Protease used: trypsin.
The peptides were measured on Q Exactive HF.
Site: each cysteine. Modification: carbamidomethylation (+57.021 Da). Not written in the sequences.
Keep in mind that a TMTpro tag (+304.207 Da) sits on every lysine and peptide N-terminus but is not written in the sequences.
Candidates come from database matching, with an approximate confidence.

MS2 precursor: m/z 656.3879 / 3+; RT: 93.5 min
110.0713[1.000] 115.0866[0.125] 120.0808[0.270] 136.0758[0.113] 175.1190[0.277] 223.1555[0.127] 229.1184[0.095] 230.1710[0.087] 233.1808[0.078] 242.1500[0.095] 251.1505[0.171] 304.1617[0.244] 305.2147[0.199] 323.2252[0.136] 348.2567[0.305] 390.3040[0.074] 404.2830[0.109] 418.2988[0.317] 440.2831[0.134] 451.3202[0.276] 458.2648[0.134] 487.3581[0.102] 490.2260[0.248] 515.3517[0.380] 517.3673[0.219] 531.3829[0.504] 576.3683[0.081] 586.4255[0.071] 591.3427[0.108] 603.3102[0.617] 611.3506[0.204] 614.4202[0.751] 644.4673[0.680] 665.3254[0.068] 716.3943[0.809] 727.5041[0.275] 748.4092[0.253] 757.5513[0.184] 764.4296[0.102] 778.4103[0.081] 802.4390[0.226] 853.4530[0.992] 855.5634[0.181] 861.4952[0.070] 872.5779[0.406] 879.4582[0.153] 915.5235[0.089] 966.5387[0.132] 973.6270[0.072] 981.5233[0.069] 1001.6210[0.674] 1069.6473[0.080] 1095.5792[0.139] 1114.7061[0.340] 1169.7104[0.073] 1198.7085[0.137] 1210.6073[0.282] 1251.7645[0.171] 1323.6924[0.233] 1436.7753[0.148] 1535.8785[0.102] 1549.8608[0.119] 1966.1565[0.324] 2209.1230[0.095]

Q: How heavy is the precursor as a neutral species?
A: 1966.142 Da, i.e. (m/z − 1.00728) × 3.

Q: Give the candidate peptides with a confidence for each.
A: ILIIDEIHLLGEER
Confidence: 0.99

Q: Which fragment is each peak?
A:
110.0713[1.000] [imm(H)] 115.0866[0.125] [none] 120.0808[0.270] [none] 136.0758[0.113] [none] 175.1190[0.277] [y1] 223.1555[0.127] [int(IH-CO)] 229.1184[0.095] [int(ID)] 230.1710[0.087] [none] 233.1808[0.078] [none] 242.1500[0.095] [none] 251.1505[0.171] [int(IH)] 304.1617[0.244] [y2] 305.2147[0.199] [intact tag] 323.2252[0.136] [none] 348.2567[0.305] [none] 390.3040[0.074] [a1] 404.2830[0.109] [none] 418.2988[0.317] [b1] 440.2831[0.134] [none] 451.3202[0.276] [none] 458.2648[0.134] [none] 487.3581[0.102] [none] 490.2260[0.248] [y4] 515.3517[0.380] [none] 517.3673[0.219] [none] 531.3829[0.504] [b2] 576.3683[0.081] [none] 586.4255[0.071] [none] 591.3427[0.108] [none] 603.3102[0.617] [y5] 611.3506[0.204] [none] 614.4202[0.751] [none] 644.4673[0.680] [b3] 665.3254[0.068] [none] 716.3943[0.809] [y6] 727.5041[0.275] [none] 748.4092[0.253] [none] 757.5513[0.184] [b4] 764.4296[0.102] [none] 778.4103[0.081] [none] 802.4390[0.226] [none] 853.4530[0.992] [y7] 855.5634[0.181] [none] 861.4952[0.070] [none] 872.5779[0.406] [b5] 879.4582[0.153] [none] 915.5235[0.089] [none] 966.5387[0.132] [y8] 973.6270[0.072] [a6] 981.5233[0.069] [none] 1001.6210[0.674] [b6] 1069.6473[0.080] [none] 1095.5792[0.139] [y9] 1114.7061[0.340] [b7] 1169.7104[0.073] [none] 1198.7085[0.137] [none] 1210.6073[0.282] [y10] 1251.7645[0.171] [b8] 1323.6924[0.233] [y11] 1436.7753[0.148] [y12] 1535.8785[0.102] [none] 1549.8608[0.119] [y13] 1966.1565[0.324] [none] 2209.1230[0.095] [none]

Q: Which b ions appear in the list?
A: b1, b2, b3, b4, b5, b6, b7 and b8.

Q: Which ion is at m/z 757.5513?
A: At m/z 757.5513: b4, corresponding to the first 4 residues (ILII), charge 1+.